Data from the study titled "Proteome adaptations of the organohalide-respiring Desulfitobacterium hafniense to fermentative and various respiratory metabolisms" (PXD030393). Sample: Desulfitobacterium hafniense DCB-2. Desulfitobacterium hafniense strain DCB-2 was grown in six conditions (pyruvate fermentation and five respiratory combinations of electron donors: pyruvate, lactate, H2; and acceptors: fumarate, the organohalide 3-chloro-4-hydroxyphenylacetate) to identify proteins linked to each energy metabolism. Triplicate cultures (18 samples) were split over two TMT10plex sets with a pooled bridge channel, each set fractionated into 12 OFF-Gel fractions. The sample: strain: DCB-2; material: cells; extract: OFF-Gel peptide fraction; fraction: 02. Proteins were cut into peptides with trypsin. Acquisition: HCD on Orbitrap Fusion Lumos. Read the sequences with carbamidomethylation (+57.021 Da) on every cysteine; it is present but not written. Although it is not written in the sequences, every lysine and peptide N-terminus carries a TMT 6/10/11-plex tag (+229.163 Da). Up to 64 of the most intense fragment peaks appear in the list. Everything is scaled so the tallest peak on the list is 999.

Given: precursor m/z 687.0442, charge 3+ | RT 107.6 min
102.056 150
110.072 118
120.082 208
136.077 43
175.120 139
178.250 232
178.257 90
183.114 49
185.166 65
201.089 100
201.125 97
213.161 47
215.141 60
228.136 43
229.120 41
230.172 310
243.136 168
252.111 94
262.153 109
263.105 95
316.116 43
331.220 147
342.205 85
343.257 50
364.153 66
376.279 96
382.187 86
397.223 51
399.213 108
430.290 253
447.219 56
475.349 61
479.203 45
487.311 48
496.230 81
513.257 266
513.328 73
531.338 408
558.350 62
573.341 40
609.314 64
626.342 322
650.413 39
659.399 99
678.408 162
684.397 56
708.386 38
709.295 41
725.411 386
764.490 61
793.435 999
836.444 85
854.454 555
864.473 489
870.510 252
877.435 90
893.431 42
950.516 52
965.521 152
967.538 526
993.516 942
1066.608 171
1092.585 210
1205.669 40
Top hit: TVTFDAEVLEVINHSR
Estimated confidence: secure, 99%
Runners-up: none
Chemical formula: C88[13C]4H148N23[15N]O29; Theoretical neutral mass: 2058.0949 Da; Mass error: +7.7 ppm; Matched intensity: 85%; Bond coverage: 15 of 15; Protein match: Trigger factor domain protein (Dhaf_0732, B8FW10); Residues whose order the peaks leave open: none
Interpreted peaks: 102.056: imm E, 110.072: imm H, 120.082: imm F, 175.120: y1, 183.114: internal VT-H2O, 185.166: internal VL-CO, 201.089: internal AE, 201.125: internal VT, 213.161: internal VL, 215.141: internal LE-CO, 228.136: internal IN, 229.120: internal EV, 230.172: whole tag, 243.136: internal LE, 252.111: internal NH, 262.153: y2, 263.105: internal FD, 316.116: internal DAE, 331.220: b1, 342.205: internal EVL, 364.153: internal TFD, 382.187: y3-NH3, 399.213: y3, 430.290: b2, 496.230: y4-NH3, 513.257: y4, 513.328: b3-H2O, 531.338: b3, 609.314: y5-NH3, 626.342: y5, 650.413: a4, 678.408: b4, 708.386: y6-NH3, 725.411: y6, 793.435: b5, 836.444: y7-H2O, 854.454: y7, 864.473: b6, 950.516: y8-NH3, 965.521: a7, 967.538: y8, 993.516: b7, 1066.608: y9, 1092.585: b8, 1205.669: b9